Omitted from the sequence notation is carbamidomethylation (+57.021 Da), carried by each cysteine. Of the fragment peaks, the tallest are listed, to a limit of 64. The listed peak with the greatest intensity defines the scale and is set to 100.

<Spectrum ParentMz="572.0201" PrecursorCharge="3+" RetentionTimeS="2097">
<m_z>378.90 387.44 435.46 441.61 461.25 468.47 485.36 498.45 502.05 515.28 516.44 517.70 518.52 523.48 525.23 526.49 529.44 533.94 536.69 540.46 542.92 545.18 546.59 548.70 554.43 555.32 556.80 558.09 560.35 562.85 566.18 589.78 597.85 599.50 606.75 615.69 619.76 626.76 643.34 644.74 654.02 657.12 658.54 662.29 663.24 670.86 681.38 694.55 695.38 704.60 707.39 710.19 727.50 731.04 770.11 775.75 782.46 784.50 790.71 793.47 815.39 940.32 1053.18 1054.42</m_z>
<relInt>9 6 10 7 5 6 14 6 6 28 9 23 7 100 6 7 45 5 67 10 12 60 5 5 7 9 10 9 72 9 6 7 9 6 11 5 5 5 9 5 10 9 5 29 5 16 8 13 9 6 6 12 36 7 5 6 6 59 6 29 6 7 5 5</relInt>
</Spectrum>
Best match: EMLQQSKILKVIRK
Reliability: 0.99
Modifications: none
Calculated monoisotopic mass: 1713.0335 Da
Share of listed intensity explained: 48%
Bond coverage: 10 of 13
Labelled peaks: y6^2 = 378.90, y7^2 = 435.46, y12^3 or b4-NH3 = 485.36, y4 = 515.28, y4 M+1 = 516.44, b13^3 = 523.48, y13^3 = 529.44, b9^2 = 536.69, y9^2 = 542.92, y10^2 = 606.75, y5 = 643.34, y11^2 = 670.86, y12^2 = 727.50, b13^2 = 784.50, y13^2 = 793.47

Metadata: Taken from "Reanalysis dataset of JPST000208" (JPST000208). This sample is of Homo sapiens origin. Peptides were generated by digestion with trypsin. These spectra were measured on LTQ Orbitrap Velos. Expect fragment mass errors of up to 0.5 m/z.